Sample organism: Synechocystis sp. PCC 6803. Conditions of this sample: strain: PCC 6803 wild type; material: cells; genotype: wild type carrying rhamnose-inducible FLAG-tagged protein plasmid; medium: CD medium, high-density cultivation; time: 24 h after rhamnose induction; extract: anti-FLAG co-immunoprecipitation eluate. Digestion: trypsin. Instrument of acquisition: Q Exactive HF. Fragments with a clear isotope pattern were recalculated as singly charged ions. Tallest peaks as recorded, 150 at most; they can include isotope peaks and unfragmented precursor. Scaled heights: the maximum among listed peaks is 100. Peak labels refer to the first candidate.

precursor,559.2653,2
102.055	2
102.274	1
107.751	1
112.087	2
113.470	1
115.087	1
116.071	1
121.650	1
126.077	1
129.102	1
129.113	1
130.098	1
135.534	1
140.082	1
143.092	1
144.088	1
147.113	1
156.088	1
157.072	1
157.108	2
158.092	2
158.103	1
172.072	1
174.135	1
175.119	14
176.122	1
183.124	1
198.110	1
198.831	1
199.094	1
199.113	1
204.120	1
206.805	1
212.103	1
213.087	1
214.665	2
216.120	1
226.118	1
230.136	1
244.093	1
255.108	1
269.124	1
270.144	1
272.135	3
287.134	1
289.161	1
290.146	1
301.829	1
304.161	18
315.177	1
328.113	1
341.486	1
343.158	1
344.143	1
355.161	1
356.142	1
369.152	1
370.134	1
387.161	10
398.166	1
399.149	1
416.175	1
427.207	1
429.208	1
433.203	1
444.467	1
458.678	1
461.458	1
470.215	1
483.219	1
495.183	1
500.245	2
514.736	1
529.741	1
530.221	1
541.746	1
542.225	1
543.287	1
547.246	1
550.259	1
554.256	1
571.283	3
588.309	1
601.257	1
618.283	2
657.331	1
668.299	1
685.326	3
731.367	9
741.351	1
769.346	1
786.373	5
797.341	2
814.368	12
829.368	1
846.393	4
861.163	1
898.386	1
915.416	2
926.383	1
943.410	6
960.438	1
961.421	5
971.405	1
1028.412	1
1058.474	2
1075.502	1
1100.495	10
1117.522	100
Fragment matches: 102.055 E immonium; 112.087 R-NH3 immonium; 129.113 a1; 157.108 y1-H2O; 158.092 y1-NH3; 175.119 y1; 176.122 y1 13C; 244.093 internal-NE; 255.108 b2-NH3; 272.135 b2; 287.134 y2-NH3; 304.161 y2; 344.143 internal-DDL; 369.152 b3-H2O; 370.134 b3-NH3; 387.161 b3; 416.175 y3-NH3; 433.203 y3; 483.219 b4-NH3; 500.245 b4; 530.221 y4-NH3; 543.287 a5; 547.246 y4; 550.259 parent-H2O++; 554.256 b5-NH3; 571.283 b5; 601.257 y5-NH3; 618.283 y5; 657.331 a6; 668.299 b6-NH3; 685.326 b6; 731.367 y6; 786.373 a7; 797.341 b7-NH3; 814.368 b7; 829.368 y7-NH3; 846.393 y7; 915.416 a8; 926.383 b8-NH3; 943.410 b8; 961.421 y8; 1117.522 parent
Interpretation: RDDLANEER - near certain
Modified residues: none
Formula: C43H72N16O19
Calculated monoisotopic mass: 1116.5160 Da
Precursor error: +0.1 ppm
Cleavages seen: 8 of 8
From protein: Slr0489 protein (slr0489, Q55180)
Residues: 84-92
Taxon: Synechocystis sp.
Measured neutral mass: 1116.516 Da